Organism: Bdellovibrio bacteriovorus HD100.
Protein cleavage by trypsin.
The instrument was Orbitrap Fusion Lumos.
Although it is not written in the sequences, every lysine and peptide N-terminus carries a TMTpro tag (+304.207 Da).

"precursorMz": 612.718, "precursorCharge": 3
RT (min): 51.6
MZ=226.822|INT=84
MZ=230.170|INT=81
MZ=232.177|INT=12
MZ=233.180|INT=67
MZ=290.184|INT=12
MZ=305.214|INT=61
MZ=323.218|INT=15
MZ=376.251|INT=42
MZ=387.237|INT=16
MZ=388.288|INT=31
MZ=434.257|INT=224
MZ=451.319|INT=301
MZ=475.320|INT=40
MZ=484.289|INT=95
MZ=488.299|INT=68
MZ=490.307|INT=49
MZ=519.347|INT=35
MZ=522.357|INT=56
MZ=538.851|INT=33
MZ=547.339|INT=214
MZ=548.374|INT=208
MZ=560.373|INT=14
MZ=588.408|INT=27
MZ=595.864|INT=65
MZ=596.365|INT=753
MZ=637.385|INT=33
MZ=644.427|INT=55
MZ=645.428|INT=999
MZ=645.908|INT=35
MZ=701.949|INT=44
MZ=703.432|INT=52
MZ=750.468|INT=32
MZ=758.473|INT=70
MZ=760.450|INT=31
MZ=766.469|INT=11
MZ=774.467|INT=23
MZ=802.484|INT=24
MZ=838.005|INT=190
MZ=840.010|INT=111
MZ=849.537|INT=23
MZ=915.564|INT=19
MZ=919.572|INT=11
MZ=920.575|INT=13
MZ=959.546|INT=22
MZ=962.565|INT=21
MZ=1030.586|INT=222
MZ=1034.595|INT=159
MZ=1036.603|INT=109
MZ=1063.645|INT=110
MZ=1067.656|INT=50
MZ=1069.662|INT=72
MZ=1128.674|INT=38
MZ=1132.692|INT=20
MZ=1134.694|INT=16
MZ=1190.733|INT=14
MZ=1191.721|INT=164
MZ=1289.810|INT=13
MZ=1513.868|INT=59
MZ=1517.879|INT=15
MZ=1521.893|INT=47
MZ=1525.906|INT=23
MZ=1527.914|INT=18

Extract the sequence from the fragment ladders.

The precursor ion (m/z 612.718, charge 3+) has a neutral mass of 1835.132 Da.

y series (read from the C-terminus; start 19.018, water plus a proton):
y1 451.319: +432.301 = K(+304.21)
y2 548.374: +97.055 = P
y3 645.428: +97.054 = P
y4 760.450: +115.022 = D
y6 1289.810: +529.360 = a mass that would fit K(+304.21) + P
From the final y ion to the whole peptide (MH+): 546.33 = a mass that would fit E + L/I, after taking off the terminal +304.21

b ladder as read from the N-terminus, with a proton (1.007) as the base:
b1 434.257: +433.250 = E with the terminal +304.21
b2 547.339: +113.082 = L/I
b? 1191.721: +644.382 = a gap, not read here
Gap from the last b ion to MH+ - H2O: 626.41 = a gap, not read here

Sequence with mass gaps: EL[gap 529.360]DPPK. L stands for leucine or isoleucine, which have the same mass.

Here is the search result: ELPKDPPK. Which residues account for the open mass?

- PK[+304.2071]: calculated 529.355, observed 529.360
Its calculated mass is 1835.134 Da, and the precursor gives 1835.132.

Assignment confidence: very high, 99%
Fragment matches:
intact tag	305.21
y3++	323.22
b1+	434.26
y1+	451.32
a2+	519.35
b4++	538.85
b2+	547.34
y2+	548.37
b5++	596.37
y3+	645.43
y7++	701.95
int(LPKD)	758.47
y4+	760.45
b5+	1191.72
y6+	1289.81